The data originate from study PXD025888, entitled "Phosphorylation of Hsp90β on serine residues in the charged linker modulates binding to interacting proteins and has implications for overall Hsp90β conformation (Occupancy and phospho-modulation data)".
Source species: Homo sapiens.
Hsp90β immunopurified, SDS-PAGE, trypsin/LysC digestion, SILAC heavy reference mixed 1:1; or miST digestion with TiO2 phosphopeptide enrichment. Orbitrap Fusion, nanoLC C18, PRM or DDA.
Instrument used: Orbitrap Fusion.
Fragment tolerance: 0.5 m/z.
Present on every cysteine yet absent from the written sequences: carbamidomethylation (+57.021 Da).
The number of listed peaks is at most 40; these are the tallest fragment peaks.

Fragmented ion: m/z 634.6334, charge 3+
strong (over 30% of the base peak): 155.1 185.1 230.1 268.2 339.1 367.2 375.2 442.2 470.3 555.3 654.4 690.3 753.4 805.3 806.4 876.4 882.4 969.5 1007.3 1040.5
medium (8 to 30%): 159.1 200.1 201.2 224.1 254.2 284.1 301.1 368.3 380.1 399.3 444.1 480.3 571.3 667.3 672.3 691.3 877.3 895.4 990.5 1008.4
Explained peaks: 185.1 (y1) | 399.3 (y3) | 200.1 (y3²⁺) | 470.3 (y4) | 690.3 (y6) | 805.3 (y7) | 876.4 (y8) | 1007.3 (y9) | 224.1 (b2) | 667.3 (b7) | 895.4 (b9) | 672.3 (y6-H2O) | 691.3 (y6 13C) | 806.4 (y7 13C) | 877.3 (y8 13C) | 1008.4 (y9 13C)
Candidate: SK(+8)PGAAM(ox)VEMADGYAVDR(+10) [99%]
Calculated mass: 1900.8778 Da | Matched intensity: 38% | Bond coverage: 9 of 17 | Precursor neutral mass: 1900.878 Da | Residues whose order the peaks leave open: S1-K2, P3-M7, V8-E9, G13-Y14, V16-D17